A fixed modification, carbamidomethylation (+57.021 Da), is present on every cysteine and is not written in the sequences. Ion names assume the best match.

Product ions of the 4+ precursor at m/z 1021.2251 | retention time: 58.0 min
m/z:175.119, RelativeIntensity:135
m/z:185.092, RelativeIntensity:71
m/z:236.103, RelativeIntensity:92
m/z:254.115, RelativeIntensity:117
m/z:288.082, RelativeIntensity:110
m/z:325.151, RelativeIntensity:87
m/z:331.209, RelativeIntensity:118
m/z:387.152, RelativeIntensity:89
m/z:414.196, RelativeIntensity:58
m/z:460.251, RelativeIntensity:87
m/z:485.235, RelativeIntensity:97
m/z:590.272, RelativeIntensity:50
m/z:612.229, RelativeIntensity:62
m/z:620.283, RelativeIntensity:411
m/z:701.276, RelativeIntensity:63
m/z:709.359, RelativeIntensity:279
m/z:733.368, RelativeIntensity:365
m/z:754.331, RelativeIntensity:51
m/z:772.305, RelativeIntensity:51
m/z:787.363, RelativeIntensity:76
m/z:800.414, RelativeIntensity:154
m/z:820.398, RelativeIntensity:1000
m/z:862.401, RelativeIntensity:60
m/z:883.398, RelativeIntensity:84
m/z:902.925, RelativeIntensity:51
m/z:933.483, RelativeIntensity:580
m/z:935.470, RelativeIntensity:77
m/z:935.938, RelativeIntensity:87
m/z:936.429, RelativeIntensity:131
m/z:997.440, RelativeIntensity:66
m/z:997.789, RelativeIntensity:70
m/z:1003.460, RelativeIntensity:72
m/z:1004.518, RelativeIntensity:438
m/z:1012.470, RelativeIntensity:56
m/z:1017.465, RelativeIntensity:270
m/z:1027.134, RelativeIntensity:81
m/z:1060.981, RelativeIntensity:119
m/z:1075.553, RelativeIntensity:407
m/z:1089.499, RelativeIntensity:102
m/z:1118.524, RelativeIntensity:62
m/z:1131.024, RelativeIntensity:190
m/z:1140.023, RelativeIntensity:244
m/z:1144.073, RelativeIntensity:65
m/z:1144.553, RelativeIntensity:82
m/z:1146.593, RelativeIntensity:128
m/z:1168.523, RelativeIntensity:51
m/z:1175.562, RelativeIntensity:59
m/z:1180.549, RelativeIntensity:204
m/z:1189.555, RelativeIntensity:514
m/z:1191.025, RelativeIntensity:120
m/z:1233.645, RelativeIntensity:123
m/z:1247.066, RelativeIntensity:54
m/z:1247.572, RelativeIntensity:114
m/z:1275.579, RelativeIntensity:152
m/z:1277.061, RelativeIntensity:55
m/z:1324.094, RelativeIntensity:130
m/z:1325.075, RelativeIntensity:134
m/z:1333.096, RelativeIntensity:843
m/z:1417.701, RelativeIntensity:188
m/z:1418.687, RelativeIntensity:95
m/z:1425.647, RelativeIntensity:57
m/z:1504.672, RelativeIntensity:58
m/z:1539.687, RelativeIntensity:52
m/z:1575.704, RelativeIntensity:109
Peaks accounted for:
- 175.119: y1
- 185.092: int(PS)
- 288.082: int(N[Deamidated]GD)
- 331.209: y3
- 387.152: int(VN[Deamidated]GD)
- 414.196: int(PSSAA)
- 460.251: y4
- 485.235: int(PSSAAA)
- 590.272: b6
- 620.283: y5
- 709.359: y14(2+)
- 733.368: y6
- 800.414: b8
- 820.398: y7
- 862.401: b16(2+)
- 933.483: y8
- 935.938: b17(2+)
- 1004.518: y9
- 1017.465: b18(2+)
- 1060.981: b19(2+)
- 1075.553: y10
- 1089.499: b20(2+)
- 1131.024: b21-H2O(2+)
- 1140.023: b21(2+)
- 1146.593: y11
- 1180.549: b22-H2O(2+)
- 1189.555: b22(2+)
- 1247.066: b23(2+)
- 1247.572: b23(2+) 13C
- 1275.579: b24(2+)
- 1324.094: b25-H2O(2+)
- 1333.096: b25(2+)
- 1417.701: y14
- 1539.687: b30(2+)
Possible identities:
  KSGSETPLPETDLAHCFYSGTVN[Deamidated]GDPSSAAALSLCEGVR 95%
Modifications: deamidation on N23 | Precursor mass error: +0.8 ppm | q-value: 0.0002 | Source protein: A disintegrin and metalloproteinase with thrombospondin motifs 1 (ADAMTS1, Q9UHI8) | Protein positions: 108-146 | Taxon: Homo sapiens | Order taken from the database: K1-T6, P7-L8, P9-C16, P26-S28, G37-V38

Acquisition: Species sampled: Homo sapiens. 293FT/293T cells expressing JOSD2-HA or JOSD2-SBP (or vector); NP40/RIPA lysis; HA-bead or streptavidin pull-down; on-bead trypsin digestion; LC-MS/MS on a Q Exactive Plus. Experimental condition: material: cell lysate affinity pull-down. Proteins were subjected to digestion with trypsin. MS/MS on Q Exactive Plus, fragmentation by HCD.